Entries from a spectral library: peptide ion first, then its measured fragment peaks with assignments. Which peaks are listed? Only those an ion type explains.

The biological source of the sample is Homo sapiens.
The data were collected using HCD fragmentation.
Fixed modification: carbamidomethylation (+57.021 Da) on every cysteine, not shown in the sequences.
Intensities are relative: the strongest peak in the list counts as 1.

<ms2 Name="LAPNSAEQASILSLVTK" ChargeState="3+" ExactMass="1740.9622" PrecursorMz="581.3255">
<x>129.102 130.086 147.112 157.133 173.128 185.128 201.123 212.102 230.149 240.097 248.160 258.107 281.123 296.196 299.134 300.192 314.206 347.227 370.171 413.275 460.311 499.213 547.343 554.292 627.271 642.419 660.427 683.335 773.509 811.392 860.542 931.578 951.451</x>
<intensity>0.118 0.048 0.095 0.306 0.258 0.214 0.184 0.228 0.102 0.102 0.344 0.048 0.088 0.157 0.142 0.051 0.074 0.201 0.118 0.053 0.181 0.229 0.659 0.086 0.227 0.062 1.000 0.058 0.234 0.056 0.298 0.119 0.105</intensity>
<assignment>"y1-H2O+" "y1-NH3+" "y1+" "a2+" "internal SI-CO" "b2+" "internal SI" "internal PN" "y2-H2O+" "internal EQ-H2O" "y2+" "internal EQ" "internal PNS-H2O" "internal SIL-H2O" "internal PNS" "internal SLV" "internal SIL" "y3+" "internal APNS" "internal LSLV" "y4+" "internal PNSAE" "y5+" "b6+" "internal PNSAEQ" "y6-H2O+" "y6+" "b7+" "y7+" "b8+" "y8+" "y9+" "b10-H2O+"</assignment>
</ms2>
Reliability: almost certain

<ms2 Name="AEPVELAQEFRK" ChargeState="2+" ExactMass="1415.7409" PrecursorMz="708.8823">
<x>120.081 129.103 147.114 169.134 173.093 197.130 201.089 258.110 298.143 303.216 326.172 439.258 450.284 510.782 526.252 560.317 579.330 608.841 664.352 699.883 778.425 891.511 1020.555 1119.632 1216.677</x>
<intensity>0.019 0.022 0.028 0.184 0.121 0.131 0.107 0.018 0.027 0.018 0.176 0.072 0.062 0.078 0.036 0.021 0.033 1.000 0.020 0.078 0.208 0.204 0.240 0.059 0.185</intensity>
<assignment>"imm(F)" "y1-H2O+" "y1+" "internal PV-CO" "a2+" "internal PV" "b2+" "internal QE" "b3+" "y2+" "internal EPV" "internal PVEL" "y3+" "y8++" "b5+" "y9++" "y4+" "y10++" "y11-H2O++" "precursor-H2O++" "y6+" "y7+" "y8+" "y9+" "y10+"</assignment>
</ms2>
Reliability: almost certain

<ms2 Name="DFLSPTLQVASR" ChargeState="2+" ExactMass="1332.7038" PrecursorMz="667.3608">
<x>120.081 173.129 175.120 201.124 215.140 235.109 262.152 263.104 333.190 348.192 358.178 376.188 432.256 436.258 445.209 463.219 560.316 673.401 774.448 871.503 958.535</x>
<intensity>0.065 0.016 0.049 0.143 0.014 0.670 0.050 0.726 0.074 0.049 0.023 0.341 0.069 0.020 0.084 0.201 0.118 0.049 0.056 1.000 0.432</intensity>
<assignment>"imm(F)" "internal LS-CO" "y1+" "internal LS" "internal TL" "a2+" "y2+" "b2+" "y3+" "a3+" "b3-H2O+" "b3+" "y4+" "y8++" "b4-H2O+" "b4+" "y5+" "y6+" "y7+" "y8+" "y9+"</assignment>
</ms2>
Reliability: almost certain